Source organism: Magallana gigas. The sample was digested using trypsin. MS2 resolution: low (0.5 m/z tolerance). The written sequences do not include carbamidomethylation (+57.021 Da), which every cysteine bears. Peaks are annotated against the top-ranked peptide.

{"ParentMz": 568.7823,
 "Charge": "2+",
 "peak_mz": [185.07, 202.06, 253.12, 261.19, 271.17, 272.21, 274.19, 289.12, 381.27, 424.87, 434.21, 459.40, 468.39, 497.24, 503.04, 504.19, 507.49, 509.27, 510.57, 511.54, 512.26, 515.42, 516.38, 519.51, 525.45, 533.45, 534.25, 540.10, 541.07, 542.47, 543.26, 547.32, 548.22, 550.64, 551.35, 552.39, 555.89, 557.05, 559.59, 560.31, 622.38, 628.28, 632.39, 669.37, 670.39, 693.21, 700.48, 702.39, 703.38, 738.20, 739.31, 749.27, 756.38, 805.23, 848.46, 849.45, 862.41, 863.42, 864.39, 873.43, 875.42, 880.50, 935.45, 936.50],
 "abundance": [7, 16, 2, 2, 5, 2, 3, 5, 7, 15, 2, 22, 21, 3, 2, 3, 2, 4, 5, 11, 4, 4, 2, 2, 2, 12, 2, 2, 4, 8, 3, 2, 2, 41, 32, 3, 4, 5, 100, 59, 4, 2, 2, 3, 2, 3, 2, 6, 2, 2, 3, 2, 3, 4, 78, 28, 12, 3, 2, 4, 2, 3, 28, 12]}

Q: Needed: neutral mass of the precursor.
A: The calculation (m/z − 1.00728) × 2 returns 1135.550 Da.

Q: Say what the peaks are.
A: 185.07: b2-NH3, 202.06: b2, 261.19: a3, 271.17: b3-H2O, 289.12: b3, 381.27: y3, 424.87: y7^2, 459.40: y8-H2O^2, 468.39: y8^2, 497.24: b5-H2O, 509.27: y4, 559.59: prec-H2O^2, 622.38: y5, 628.28: b6, 739.31: b7-NH3, 756.38: b7, 848.46: y7, 849.45: y7 13C, 935.45: y8, 936.50: y8 13C

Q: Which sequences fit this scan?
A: NSSPELQSFK, 99%